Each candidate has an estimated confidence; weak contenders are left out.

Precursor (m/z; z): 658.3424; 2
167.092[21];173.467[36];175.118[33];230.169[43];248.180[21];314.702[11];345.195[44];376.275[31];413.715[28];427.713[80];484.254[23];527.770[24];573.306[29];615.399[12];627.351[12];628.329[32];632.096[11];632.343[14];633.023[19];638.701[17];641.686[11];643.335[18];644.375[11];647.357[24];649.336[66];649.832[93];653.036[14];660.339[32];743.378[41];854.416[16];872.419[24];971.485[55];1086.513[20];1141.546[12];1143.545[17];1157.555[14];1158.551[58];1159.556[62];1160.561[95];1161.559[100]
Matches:
  (tmt)-DVESH(cam)LSSR (moderate)
Precursor neutral mass: 1314.670 Da
Ions assigned: y1 at 175.118, whole tag at 230.169, b1 at 345.195, b5++ at 427.713, b6++ at 484.254, b7++ at 527.770, b3 at 573.306, a4 at 632.343, precursor-H2O++ at 649.336, precursor-NH3++ at 649.832, b4 at 660.339, y6 at 743.378, b5 at 854.416, y7 at 872.419, y8 at 971.485

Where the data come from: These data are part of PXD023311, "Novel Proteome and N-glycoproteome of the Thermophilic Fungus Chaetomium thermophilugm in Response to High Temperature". The sample was prepared from Thermochaetoides thermophila. Sample conditions: strain: CGMCC 3.17990; material: mycelium; medium: CCM medium; time: 3 days growth; temperature: 30, 50 and 55 °C mixed in one TMT set; fraction: 7. Enzyme used for proteolysis: trypsin. Instrument: Q Exactive Plus; fragmentation: HCD.